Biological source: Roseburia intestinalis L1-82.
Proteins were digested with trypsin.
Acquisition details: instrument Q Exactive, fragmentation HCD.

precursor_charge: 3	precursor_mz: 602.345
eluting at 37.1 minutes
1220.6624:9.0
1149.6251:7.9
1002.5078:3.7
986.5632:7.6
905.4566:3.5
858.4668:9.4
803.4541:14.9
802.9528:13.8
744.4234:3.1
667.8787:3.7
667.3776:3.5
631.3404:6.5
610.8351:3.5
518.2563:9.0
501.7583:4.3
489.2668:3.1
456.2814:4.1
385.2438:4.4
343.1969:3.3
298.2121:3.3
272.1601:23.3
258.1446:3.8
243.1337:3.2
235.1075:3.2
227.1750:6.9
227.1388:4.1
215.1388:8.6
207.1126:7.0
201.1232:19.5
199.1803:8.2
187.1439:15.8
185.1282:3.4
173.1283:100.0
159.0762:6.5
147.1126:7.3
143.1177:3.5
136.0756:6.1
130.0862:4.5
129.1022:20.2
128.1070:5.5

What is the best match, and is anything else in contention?
TVSALLAYKNLLNQEK
Assignment confidence: 0.98
Next best: none

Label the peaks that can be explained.
147.1126  y1
518.2563  y4
631.3404  y5
744.4234  y6
858.4668  y7
986.5632  y8
1149.6251  y9
1220.6624  y10
610.8351  y10^2+
667.3776  y11^2+
802.9528  y14^2+
201.1232  b2
129.1022  y1-H2O
130.0862  y1-NH3
258.1446  y2-H2O
173.1283  a2
159.0762  SA internal
185.1282  AL internal
199.1803  LL-CO internal
207.1126  AY-CO internal
227.1750  LL internal
235.1075  AY internal
272.1601  SAL internal
298.2121  ALL internal
385.2438  SALL internal
136.0756  imm. Y
667.8787  y11^2+ 13C
803.4541  y14^2+ 13C

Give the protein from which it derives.
Hydrolase, NUDIX family (ROSINTL182_07541, C7GCA6), residues 197 to 212; it is shared, with other genes numbering 1.

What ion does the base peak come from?
It is a2 at m/z 173.1283: the first 2 residues (TV), charge 1+, minus CO.

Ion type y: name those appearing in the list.
y1, y4, y5, y6, y7, y8, y9, y10, y11 and y14.